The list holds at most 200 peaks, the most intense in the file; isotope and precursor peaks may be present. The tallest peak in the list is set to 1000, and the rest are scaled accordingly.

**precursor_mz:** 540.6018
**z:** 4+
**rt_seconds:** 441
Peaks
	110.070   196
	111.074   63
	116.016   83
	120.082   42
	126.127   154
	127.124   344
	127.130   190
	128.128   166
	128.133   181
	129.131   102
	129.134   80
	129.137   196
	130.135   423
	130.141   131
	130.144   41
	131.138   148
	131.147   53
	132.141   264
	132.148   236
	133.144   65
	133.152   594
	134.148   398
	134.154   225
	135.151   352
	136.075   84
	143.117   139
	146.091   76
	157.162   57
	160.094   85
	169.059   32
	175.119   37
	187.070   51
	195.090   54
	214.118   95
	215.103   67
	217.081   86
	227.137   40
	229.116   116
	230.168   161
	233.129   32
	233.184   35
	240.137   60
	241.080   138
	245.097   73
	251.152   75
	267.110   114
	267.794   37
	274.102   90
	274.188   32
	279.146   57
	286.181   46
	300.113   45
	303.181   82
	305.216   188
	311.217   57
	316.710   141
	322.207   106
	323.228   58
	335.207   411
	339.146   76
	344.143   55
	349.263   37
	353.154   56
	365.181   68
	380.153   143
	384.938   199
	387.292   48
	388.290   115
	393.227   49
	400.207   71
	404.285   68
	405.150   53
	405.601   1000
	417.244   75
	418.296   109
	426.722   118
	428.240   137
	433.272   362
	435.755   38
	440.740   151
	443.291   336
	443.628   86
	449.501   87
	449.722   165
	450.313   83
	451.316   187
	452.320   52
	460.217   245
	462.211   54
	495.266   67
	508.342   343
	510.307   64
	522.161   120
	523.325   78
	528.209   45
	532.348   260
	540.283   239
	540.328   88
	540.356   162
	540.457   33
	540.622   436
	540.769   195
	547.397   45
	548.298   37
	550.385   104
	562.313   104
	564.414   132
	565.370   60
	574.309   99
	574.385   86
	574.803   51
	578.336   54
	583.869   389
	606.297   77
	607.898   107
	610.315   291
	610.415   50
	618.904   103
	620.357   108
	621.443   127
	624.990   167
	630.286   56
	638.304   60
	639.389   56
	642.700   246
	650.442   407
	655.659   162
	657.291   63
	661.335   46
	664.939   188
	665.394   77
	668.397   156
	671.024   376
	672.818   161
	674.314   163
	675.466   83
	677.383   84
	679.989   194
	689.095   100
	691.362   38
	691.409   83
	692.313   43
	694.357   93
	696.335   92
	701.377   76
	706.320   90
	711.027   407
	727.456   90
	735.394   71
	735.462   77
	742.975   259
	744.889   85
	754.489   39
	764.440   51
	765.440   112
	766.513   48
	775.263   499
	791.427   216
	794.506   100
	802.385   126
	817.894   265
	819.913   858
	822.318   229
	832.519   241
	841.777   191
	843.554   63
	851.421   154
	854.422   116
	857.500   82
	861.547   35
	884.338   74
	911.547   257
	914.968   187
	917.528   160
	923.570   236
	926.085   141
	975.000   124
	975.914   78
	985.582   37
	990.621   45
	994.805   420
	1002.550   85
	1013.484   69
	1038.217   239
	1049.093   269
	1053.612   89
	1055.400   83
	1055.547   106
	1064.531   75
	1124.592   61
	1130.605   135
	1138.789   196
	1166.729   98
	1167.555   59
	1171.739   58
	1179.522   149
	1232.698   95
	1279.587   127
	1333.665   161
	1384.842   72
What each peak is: 451.32 = y1+ +K(tmtpro), 508.34 = y2+ +G, 311.22 = y3++ +L, 735.46 = y4+ +N, 832.52 = y5+ +P, 433.27 = b2+ +(tmtpro)-AG, 532.35 = b3+ +V, 335.21 = b4++ +H, 607.90 = b6++ +IK(tmtpro), 405.60 = b6+++, 443.29 = b7+++ +L, 110.07 = Imm-H, 305.22 = tag ion, 126.13 = reporter, 127.12 = reporter, 127.13 = reporter, 128.13 = reporter, 128.13 = reporter, 129.13 = reporter, 129.13 = reporter, 129.14 = reporter, 130.14 = reporter, 130.14 = reporter, 130.14 = reporter, 131.14 = reporter, 131.15 = reporter, 132.14 = reporter, 132.15 = reporter, 133.14 = reporter, 133.15 = reporter, 134.15 = reporter, 134.15 = reporter, 135.15 = reporter, 443.63 = b7+++ 13C, 452.32 = y1+ 13C
Proposed peptides:
1. (tmtpro)-AGVHIK(tmtpro)LPNLGK(tmtpro), probability 0.98
Molecular formula: C81[13C]21H174N20[15N]6O23
Precursor error: +0.4 ppm
Protein match: Creatine kinase B-type (CKB, P12277)
Protein positions: 293-304
Species: Homo sapiens
Measured neutral mass: 2158.378 Da

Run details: The sample was taken from Homo sapiens. Conditions of this sample: run type: fraction series; material: spinal cord tissue; extract: high-pH reversed-phase peptide fraction; fraction: 55. Protein cleavage by trypsin. For these measurements the instrument was Orbitrap Astral and fragmentation was done by HCD.